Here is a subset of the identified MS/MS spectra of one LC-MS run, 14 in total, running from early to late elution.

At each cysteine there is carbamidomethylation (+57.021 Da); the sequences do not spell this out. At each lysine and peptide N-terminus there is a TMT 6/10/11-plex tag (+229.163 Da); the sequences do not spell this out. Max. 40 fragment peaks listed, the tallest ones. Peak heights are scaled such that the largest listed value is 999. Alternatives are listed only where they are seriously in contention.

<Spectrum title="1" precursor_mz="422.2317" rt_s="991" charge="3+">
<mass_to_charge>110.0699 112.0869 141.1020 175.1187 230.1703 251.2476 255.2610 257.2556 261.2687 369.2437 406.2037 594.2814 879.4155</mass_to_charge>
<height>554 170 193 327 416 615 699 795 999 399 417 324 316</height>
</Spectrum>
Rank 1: RPSTSTGSSR
Match confidence: probable, 90%
Fragment matches: 112.0869: R-17 immonium, 175.1187: y1, 230.1703: whole tag, 406.2037: y4, 594.2814: y6, 879.4155: y9

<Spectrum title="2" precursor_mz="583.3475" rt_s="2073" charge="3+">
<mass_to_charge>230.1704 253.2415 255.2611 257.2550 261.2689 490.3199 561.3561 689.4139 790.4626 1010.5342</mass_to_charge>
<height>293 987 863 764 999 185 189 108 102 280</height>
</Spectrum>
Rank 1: KNEQTQAGGK
Match confidence: probable, 90%
Fragment matches: 230.1704: whole tag, 490.3199: y3, 561.3561: y4, 689.4139: y5, 790.4626: y6

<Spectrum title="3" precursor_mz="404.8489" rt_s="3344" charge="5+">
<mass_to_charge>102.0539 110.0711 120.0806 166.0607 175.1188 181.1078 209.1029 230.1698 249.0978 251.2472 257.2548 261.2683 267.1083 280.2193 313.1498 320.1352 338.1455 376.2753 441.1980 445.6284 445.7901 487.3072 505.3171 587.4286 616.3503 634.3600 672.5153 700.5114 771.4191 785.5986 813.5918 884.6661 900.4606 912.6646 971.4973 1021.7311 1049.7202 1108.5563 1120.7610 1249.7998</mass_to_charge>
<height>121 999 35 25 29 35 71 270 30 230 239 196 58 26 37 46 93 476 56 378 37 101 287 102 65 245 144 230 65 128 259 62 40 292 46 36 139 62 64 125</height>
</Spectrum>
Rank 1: KLIVHAEHEEK
Match confidence: confident, 99%
Fragment matches: 102.0539: E immonium, 110.0711: H immonium, 181.1078: internal HA-28, 209.1029: internal HA, 230.1698: whole tag, 249.0978: internal EH-18, 267.1083: internal EH, 320.1352: internal HAE-18, 338.1455: internal HAE, 376.2753: y1, 487.3072: y2-18, 505.3171: y2, 587.4286: b1, 616.3503: y3-18, 634.3600: y3, 672.5153: a2, 700.5114: b2, 771.4191: y4, 785.5986: a3, 813.5918: b3, 884.6661: a4, 900.4606: y5, 912.6646: b4, 971.4973: y6, 1021.7311: a5, 1049.7202: b5, 1108.5563: y7, 1120.7610: b6, 1249.7998: b7

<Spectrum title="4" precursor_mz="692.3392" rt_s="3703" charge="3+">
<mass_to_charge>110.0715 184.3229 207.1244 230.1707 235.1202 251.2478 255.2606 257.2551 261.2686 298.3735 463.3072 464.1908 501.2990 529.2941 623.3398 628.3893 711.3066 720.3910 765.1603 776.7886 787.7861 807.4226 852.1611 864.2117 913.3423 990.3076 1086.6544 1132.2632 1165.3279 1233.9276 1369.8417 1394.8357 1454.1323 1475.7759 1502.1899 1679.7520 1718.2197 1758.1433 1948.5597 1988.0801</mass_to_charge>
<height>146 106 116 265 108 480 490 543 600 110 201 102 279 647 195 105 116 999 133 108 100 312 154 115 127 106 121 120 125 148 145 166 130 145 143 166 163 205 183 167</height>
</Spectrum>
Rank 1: GNQPHNDEFSPCSK
Match confidence: probable, 90%
Fragment matches: 110.0715: H immonium, 230.1707: whole tag, 463.3072: y2, 464.1908: internal PHND, 501.2990: a3, 529.2941: b3, 623.3398: y3, 720.3910: y4, 807.4226: y5

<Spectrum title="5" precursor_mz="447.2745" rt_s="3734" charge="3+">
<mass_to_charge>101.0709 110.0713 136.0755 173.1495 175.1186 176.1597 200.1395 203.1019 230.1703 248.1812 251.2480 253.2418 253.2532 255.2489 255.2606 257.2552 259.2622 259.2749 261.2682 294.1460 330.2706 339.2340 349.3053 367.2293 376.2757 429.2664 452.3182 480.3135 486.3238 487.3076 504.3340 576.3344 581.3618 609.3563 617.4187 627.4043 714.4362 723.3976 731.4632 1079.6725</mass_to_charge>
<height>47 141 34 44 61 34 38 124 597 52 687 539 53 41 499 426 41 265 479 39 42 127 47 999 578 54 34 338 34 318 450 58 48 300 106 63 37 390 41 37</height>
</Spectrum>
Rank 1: HLENLQK
Match confidence: confident, 98%
Fragment matches: 101.0709: Q immonium, 110.0713: H immonium, 230.1703: whole tag, 339.2340: a1, 367.2293: b1, 376.2757: y1, 452.3182: a2, 480.3135: b2, 486.3238: y2-18, 487.3076: y2-17, 504.3340: y2, 581.3618: a3, 609.3563: b3, 617.4187: y3, 714.4362: y4-17, 723.3976: b4, 731.4632: y4

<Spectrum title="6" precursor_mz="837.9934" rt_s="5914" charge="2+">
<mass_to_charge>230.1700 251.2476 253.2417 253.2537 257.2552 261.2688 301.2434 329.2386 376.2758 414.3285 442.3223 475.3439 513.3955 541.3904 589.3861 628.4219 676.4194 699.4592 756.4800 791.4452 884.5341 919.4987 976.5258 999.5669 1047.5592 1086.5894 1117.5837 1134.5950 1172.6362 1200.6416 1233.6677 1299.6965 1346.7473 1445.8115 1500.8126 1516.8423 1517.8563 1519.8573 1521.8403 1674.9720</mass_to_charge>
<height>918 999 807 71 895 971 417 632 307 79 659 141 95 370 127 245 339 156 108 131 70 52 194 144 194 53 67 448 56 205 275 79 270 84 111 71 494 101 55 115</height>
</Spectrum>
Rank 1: VLVSAGQDSNVK
Match confidence: confident, 99%
Fragment matches: 230.1700: whole tag, 301.2434: a1, 329.2386: b1, 376.2758: y1, 414.3285: a2, 442.3223: b2, 475.3439: y2, 513.3955: a3, 541.3904: b3, 589.3861: y3, 628.4219: b4, 676.4194: y4, 699.4592: b5, 756.4800: b6, 791.4452: y5, 884.5341: b7, 919.4987: y6, 976.5258: y7, 999.5669: b8, 1047.5592: y8, 1086.5894: b9, 1134.5950: y9, 1200.6416: b10, 1233.6677: y10, 1346.7473: y11, 1674.9720: precursor

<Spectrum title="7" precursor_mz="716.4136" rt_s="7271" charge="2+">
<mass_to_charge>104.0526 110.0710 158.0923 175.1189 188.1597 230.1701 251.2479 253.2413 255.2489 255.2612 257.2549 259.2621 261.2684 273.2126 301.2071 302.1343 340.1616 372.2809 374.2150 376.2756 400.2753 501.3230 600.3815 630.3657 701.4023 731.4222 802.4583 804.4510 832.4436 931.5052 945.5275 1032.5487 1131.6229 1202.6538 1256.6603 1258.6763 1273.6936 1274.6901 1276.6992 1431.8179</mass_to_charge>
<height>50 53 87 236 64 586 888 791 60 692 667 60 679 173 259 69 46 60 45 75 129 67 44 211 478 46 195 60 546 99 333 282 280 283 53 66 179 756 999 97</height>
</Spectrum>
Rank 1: AVTEAMLIQAR
Match confidence: confident, 99%
Fragment matches: 104.0526: M immonium, 158.0923: y1-17, 175.1189: y1, 230.1701: whole tag, 273.2126: a1, 301.2071: b1, 302.1343: internal TEA, 372.2809: a2, 374.2150: y3, 400.2753: b2, 501.3230: b3, 600.3815: y5, 630.3657: b4, 701.4023: b5, 731.4222: y6, 802.4583: y7, 804.4510: a6, 832.4436: b6, 931.5052: y8, 945.5275: b7, 1032.5487: y9, 1131.6229: y10, 1431.8179: precursor

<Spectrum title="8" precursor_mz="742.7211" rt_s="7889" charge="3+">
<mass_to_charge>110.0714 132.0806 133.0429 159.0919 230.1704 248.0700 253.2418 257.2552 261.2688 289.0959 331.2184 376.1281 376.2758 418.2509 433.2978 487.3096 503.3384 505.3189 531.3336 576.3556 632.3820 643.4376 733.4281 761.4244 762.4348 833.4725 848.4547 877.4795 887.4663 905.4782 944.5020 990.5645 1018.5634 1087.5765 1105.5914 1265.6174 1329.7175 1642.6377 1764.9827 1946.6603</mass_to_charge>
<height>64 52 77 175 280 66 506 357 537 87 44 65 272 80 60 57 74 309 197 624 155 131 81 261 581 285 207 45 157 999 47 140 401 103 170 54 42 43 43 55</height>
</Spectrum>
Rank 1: TSITESGISCQAWAEK
Match confidence: confident, 99%
Fragment matches: 133.0429: C(cam) immonium, 159.0919: W immonium, 230.1704: whole tag, 248.0700: internal SC, 289.0959: internal CQ, 331.2184: b1, 376.1281: internal SCQ, 376.2758: y1, 418.2509: b2, 487.3096: y2-18, 503.3384: a3, 505.3189: y2, 531.3336: b3, 576.3556: y3, 632.3820: b4, 733.4281: a5, 761.4244: b5, 762.4348: y4, 833.4725: y5, 848.4547: b6, 877.4795: a7, 887.4663: b7-18, 905.4782: b7, 944.5020: y6-17, 990.5645: a8, 1018.5634: b8, 1087.5765: b9-18, 1105.5914: b9, 1265.6174: b10

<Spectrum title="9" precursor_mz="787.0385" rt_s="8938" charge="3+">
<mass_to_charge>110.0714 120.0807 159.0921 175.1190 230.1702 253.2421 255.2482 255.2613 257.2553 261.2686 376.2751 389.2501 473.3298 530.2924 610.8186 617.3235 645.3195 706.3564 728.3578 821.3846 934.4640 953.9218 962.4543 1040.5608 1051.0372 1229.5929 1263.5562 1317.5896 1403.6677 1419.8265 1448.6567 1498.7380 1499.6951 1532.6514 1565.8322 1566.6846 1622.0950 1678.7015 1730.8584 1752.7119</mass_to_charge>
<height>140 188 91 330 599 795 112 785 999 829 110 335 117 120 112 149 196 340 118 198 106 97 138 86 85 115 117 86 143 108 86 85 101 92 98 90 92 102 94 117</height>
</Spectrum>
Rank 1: WNDM[Oxidation]FSQDRLDAMDTLR
Match confidence: probable, 90%
Fragment matches: 120.0807: F immonium, 159.0921: W immonium, 175.1190: y1, 230.1702: whole tag, 389.2501: y3, 530.2924: b2, 617.3235: a3, 645.3195: b3, 706.3564: y6, 728.3578: b4-64, 821.3846: y7, 934.4640: y8, 962.4543: b6-64, 1403.6677: y12-17

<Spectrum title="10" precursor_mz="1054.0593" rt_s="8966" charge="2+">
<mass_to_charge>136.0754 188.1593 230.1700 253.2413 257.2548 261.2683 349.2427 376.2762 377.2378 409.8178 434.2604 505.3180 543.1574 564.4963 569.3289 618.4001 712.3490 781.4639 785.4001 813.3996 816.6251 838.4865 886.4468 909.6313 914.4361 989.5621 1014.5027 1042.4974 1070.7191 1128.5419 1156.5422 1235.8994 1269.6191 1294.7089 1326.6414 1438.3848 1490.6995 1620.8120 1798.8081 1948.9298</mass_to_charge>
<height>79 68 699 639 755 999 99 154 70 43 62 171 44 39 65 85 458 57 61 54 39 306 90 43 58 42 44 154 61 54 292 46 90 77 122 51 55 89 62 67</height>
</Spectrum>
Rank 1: FGYDTTQNIGYIEK
Match confidence: confident, 99%
Fragment matches: 136.0754: Y immonium, 230.1700: whole tag, 349.2427: a1, 376.2762: y1, 377.2378: b1, 434.2604: b2, 505.3180: y2, 569.3289: a3, 618.4001: y3, 712.3490: b4, 781.4639: y4, 785.4001: a5, 813.3996: b5, 838.4865: y5, 886.4468: a6, 914.4361: b6, 1014.5027: a7, 1042.4974: b7, 1128.5419: a8, 1156.5422: b8, 1269.6191: b9, 1294.7089: y9, 1326.6414: b10

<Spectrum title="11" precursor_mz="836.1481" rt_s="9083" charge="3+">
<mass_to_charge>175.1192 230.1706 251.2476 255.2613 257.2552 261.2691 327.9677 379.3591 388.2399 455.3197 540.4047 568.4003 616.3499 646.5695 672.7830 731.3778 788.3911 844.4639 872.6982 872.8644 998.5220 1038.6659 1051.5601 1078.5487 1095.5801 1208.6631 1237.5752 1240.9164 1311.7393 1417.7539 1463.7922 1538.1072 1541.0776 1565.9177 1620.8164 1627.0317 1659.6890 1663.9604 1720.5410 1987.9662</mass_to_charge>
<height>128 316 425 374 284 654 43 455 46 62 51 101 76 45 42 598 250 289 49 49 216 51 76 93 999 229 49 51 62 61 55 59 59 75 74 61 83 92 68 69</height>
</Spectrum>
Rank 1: GTIDDIPKLPPLPGTETQR
Match confidence: confident, 99%
Fragment matches: 175.1192: y1, 230.1706: whole tag, 388.2399: b2, 455.3197: internal PK, 568.4003: internal IPK, 616.3499: b4, 731.3778: b5, 788.3911: y7, 844.4639: b6, 998.5220: y9, 1078.5487: y10-17, 1095.5801: y10, 1208.6631: y11, 1565.9177: y12

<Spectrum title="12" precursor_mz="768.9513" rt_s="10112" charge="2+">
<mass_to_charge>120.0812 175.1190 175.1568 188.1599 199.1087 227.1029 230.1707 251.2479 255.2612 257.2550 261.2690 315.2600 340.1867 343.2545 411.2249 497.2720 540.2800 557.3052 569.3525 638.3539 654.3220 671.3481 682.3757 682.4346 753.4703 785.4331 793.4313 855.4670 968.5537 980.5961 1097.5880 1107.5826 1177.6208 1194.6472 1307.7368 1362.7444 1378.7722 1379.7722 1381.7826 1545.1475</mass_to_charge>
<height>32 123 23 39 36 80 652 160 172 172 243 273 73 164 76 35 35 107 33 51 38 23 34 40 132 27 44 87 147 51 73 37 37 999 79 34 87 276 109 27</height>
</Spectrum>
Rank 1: IPELAINPLGDR
Match confidence: confident, 99%
Fragment matches: 175.1190: y1, 199.1087: internal PE-28, 227.1029: internal PE, 230.1707: whole tag, 315.2600: a1, 340.1867: internal PEL, 343.2545: b1, 411.2249: internal PELA, 540.2800: y5-17, 557.3052: y5, 569.3525: b3, 638.3539: internal PELAIN, 654.3220: y6-17, 671.3481: y6, 682.4346: b4, 753.4703: b5, 855.4670: y8, 968.5537: y9, 980.5961: b7, 1097.5880: y10, 1177.6208: y11-17, 1194.6472: y11

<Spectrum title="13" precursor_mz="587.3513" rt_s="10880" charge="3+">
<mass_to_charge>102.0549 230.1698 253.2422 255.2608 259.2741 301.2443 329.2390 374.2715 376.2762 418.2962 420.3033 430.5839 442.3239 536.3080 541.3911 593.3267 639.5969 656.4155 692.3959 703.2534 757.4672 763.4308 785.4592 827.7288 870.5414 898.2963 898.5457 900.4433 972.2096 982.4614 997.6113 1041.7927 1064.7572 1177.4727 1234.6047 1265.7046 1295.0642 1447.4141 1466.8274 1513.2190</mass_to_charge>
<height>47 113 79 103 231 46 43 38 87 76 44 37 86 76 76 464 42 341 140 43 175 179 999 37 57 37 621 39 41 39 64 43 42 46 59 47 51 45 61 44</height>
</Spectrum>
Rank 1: VLVDELVAVGCK
Match confidence: confident, 99%
Fragment matches: 102.0549: E immonium, 230.1698: whole tag, 301.2443: a1, 329.2390: b1, 376.2762: y1, 442.3239: b2, 536.3080: y2, 541.3911: b3, 593.3267: y3, 656.4155: b4, 692.3959: y4, 757.4672: a5, 763.4308: y5, 785.4592: b5, 898.5457: b6, 997.6113: b7

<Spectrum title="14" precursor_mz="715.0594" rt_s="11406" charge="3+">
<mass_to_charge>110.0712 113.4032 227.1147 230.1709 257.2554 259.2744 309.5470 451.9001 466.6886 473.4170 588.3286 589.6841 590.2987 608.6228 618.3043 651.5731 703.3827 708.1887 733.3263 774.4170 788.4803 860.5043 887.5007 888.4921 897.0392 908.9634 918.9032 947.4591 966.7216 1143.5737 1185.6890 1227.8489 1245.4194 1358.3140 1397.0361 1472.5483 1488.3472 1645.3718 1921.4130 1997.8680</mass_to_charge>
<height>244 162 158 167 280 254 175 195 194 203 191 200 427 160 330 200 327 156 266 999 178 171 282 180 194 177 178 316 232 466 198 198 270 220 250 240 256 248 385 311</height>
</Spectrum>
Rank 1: DSSALAILPVTLDTPMNR
Match confidence: probable, 90%
Fragment matches: 230.1709: whole tag, 590.2987: b4, 618.3043: y5, 703.3827: b5, 733.3263: y6, 774.4170: b6, 887.5007: b7, 947.4591: y8, 1143.5737: y10

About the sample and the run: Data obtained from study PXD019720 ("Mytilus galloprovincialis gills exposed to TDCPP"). Sampled organism(s): Mytilus galloprovincialis. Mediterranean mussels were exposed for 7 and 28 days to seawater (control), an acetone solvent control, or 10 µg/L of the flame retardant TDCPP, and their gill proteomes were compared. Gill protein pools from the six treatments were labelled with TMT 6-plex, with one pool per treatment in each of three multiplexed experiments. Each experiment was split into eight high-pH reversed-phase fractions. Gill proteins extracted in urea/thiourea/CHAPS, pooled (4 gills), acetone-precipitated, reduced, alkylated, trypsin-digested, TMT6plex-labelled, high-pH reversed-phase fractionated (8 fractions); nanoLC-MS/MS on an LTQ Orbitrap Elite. Conditions of this sample: run type: fraction series; material: gills; mixed conditions: control, solvent control (acetone) and TDCPP 10 µg/L at 7 and 28 days; extract: high pH reversed-phase peptide fraction; fraction: fraction 5. Peptides were generated by digestion with trypsin. Measurements were performed with LTQ Orbitrap Elite as the instrument.